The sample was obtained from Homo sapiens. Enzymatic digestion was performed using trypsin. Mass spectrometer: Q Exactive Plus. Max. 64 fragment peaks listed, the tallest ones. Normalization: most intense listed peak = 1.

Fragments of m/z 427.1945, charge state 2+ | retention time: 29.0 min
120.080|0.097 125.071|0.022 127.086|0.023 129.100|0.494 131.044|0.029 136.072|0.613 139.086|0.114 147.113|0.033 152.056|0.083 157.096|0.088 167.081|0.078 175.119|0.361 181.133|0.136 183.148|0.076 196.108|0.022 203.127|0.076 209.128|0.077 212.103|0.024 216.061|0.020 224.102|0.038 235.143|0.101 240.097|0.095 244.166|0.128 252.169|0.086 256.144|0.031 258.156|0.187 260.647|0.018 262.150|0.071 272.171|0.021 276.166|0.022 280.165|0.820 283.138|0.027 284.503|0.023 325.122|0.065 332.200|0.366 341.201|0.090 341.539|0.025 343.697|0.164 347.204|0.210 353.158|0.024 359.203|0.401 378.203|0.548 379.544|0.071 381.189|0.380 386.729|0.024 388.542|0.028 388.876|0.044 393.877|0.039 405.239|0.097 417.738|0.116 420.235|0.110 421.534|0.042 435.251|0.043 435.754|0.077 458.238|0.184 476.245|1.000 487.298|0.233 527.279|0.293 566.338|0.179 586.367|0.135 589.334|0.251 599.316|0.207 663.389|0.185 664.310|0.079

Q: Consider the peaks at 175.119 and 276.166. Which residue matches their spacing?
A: The spacing of 101.047 matches threonine (T), whose residue mass is 101.048.

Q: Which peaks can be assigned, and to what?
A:
- 167.081: b2-H3PO4
- 175.119: y1
- 258.156: y2-H2O
- 276.166: y2
- 280.165: b3-H3PO4
- 343.697: y6(2+)
- 347.204: y3
- 378.203: prec-H3PO4(2+)
- 458.238: y4-H2O
- 476.245: y4
- 589.334: y5

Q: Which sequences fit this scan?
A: S[Phospho]PLEATR (0.99)

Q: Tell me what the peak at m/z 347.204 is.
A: The peak at m/z 347.204 belongs to y3, i.e. the last 3 residues (ATR), charge 1+.

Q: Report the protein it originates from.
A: Zinc finger protein 592 (ZNF592, Q92610), residues 334 to 340.

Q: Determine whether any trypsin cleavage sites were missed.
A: No site was missed.

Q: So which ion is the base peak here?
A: Assignment for m/z 476.245: y4, i.e. the last 4 residues (EATR), charge 1+.